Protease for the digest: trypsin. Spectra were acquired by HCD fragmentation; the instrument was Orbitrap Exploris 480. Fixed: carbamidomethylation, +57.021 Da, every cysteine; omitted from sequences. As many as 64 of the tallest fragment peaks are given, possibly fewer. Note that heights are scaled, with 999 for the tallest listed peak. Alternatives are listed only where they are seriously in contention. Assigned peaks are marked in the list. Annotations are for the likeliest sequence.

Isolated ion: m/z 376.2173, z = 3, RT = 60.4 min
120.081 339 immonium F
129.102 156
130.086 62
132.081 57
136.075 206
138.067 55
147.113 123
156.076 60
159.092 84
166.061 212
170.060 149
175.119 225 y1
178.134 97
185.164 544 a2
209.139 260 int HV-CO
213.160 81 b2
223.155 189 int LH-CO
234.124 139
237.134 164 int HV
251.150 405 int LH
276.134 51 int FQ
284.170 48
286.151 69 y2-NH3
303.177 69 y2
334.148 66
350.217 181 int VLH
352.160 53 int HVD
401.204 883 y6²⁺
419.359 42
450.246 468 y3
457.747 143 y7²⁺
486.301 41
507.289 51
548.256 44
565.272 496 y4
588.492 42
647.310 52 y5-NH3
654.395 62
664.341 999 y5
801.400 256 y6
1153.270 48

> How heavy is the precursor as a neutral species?
1125.630 Da = 3 × (m/z − 1.00728).

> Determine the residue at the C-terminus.
Arginine, written R.

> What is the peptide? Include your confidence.
LVLHVDFQR
Certainty: 0.99

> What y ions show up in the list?
y1, y2, y3, y4, y5, y6 and y7.

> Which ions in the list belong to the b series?
b2.

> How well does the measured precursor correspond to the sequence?
Calc. m/z 376.2171, error +0.5 ppm.

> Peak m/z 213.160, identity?
Ion: b2. m/z: 213.160. Corresponds to the first 2 residues (LV), charge 1+.